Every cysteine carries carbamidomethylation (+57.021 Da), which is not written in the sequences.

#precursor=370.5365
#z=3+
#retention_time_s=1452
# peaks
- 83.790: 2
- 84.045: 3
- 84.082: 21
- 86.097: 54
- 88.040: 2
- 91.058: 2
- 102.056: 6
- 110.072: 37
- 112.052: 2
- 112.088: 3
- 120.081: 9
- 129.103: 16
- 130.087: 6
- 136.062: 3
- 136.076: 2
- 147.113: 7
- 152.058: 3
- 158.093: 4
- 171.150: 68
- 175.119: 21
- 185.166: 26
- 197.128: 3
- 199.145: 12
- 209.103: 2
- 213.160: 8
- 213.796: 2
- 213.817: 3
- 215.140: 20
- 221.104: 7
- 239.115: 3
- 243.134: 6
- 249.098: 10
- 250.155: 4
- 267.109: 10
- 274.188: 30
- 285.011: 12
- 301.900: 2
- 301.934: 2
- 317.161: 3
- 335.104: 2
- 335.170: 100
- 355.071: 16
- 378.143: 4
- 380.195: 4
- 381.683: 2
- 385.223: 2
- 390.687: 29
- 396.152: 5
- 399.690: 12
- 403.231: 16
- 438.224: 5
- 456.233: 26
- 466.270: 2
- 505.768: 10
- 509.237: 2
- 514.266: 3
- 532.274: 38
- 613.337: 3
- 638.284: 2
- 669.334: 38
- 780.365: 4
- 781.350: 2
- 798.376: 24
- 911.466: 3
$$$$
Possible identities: {"VVLEHEEVR": 0.99}
Modifications: none
Theoretical neutral mass: 1108.5877 Da
Error: -0.0 ppm
Backbone bonds with an ion: 8 of 8
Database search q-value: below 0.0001
Protein match: Coatomer subunit gamma-1 (COPG1, Q9Y678)
Protein's organism: Homo sapiens
Order not shown by the fragments: none
Ion assignments: 335.170 y5²⁺, 171.150 a2, 86.097 imm(L/I), 532.274 y4, 669.334 y5, 110.072 imm(H), 274.188 y2, 390.687 y6-H2O²⁺, 456.233 y7²⁺, 185.166 VL-CO internal, 798.376 y6, 175.119 y1, 215.140 LE-CO internal, 403.231 y3, 199.145 b2, 399.690 y6²⁺, 267.109 EH internal, 249.098 EH-H2O internal, 505.768 y8²⁺, 213.160 VL internal, 243.134 LE internal, 102.056 imm(E), 396.152 EHE internal, 780.365 y6-H2O, 158.093 y1-NH3, 378.143 EHE-H2O internal, 380.195 LEH internal, 84.045 imm(E-H2O), 112.088 imm(R-NH3), 239.115 EH-CO internal, 911.466 y7, 514.266 y4-H2O, 509.237 LEHE internal, 385.223 y3-H2O, 781.350 y6-NH3

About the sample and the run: The sample derives from Homo sapiens. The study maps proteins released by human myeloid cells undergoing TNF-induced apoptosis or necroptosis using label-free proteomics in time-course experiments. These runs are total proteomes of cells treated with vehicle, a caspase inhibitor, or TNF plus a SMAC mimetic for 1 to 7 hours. Sample conditions: treatment: vehicle (DMSO); time: 7 h; method: label-free. The sample was digested using trypsin. Fragmented by HCD.